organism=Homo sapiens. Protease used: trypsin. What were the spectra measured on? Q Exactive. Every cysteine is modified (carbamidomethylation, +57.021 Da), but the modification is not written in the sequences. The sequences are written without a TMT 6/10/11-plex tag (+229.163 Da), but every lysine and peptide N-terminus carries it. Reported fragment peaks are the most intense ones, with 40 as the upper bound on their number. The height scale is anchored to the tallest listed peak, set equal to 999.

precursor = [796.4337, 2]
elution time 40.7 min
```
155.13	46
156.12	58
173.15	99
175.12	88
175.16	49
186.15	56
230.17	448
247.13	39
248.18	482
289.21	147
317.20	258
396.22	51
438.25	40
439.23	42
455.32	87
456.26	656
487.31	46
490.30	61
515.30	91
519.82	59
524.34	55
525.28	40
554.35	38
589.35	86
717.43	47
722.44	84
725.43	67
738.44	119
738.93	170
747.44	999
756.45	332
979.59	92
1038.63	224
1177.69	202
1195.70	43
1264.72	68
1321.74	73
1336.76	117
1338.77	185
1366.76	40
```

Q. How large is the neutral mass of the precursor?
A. That works out to 1590.853 Da: (m/z − 1.00728) × 2.

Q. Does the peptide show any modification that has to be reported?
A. Yes, the peptide is modified: phosphorylation on S6.

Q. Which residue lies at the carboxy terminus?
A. Arginine (R)

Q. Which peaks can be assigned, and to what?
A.
- 175.12: y1
- 230.17: cleaved tag
- 289.21: a1
- 317.20: b1
- 438.25: y4-H2O
- 439.23: y4-NH3
- 455.32: internal-PK
- 456.26: y4
- 487.31: a3
- 490.30: y7-H3PO4(2+)
- 515.30: b3
- 519.82: b6-H3PO4(2+)
- 525.28: y5-H3PO4
- 589.35: y9-H3PO4(2+)
- 747.44: p-H3PO4(2+)
- 979.59: y7-H3PO4
- 1038.63: b6-H3PO4
- 1177.69: y9-H3PO4

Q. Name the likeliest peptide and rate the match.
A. SPTPKS[Phospho]PPSR - 0.99

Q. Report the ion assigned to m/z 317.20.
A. mz=317.20; ion=b1; description=the first residue (S), charge 1+

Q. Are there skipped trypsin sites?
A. n = 1; after K5.

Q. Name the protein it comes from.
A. Alpha-parvin (PARVA, Q9NVD7), residues 14 to 23.

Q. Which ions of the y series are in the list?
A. y1 and y4.